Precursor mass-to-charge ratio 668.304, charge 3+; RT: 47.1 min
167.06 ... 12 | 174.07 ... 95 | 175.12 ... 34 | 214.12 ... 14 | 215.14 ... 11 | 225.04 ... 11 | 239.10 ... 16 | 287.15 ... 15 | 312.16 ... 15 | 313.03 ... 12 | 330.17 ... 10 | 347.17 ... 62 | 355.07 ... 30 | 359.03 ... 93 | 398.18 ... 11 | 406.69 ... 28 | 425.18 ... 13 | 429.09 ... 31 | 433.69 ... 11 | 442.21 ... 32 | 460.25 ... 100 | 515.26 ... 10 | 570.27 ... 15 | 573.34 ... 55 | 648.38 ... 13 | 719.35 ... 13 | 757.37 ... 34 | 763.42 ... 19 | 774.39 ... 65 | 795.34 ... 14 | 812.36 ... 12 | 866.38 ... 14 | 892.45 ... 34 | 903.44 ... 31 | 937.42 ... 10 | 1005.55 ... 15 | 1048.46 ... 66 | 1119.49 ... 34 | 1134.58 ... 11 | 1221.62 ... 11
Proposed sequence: VNNNQQNAAC(+57.02)EWLLGDR selected as M+1 [highly likely]
Modified residues: carbamidomethylation on C10
Chemical formula: C82H128N28O29S
Monoisotopic mass: 2000.9123 Da
Source protein: Ubiquitin-associated domain-containing protein 1 (UBAC1, Q9BSL1)
Protein's organism: Homo sapiens
Measured neutral mass: 2001.890 Da (M+1 peak)
Residues the ladder does not order: V1-N2, Q6-N7, A8-W12, G15-D16
Peak identities:
y1	175.12
b2	214.12
y3	347.17
b4-NH3	425.18
b4	442.21
y4	460.25
b5	570.27
y5	573.34
b7-NH3	795.34
b7	812.36
b8-NH3	866.38
b9-NH3	937.42

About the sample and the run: Biological source: Homo sapiens. Digestion enzyme: trypsin. The data were collected using HCD fragmentation.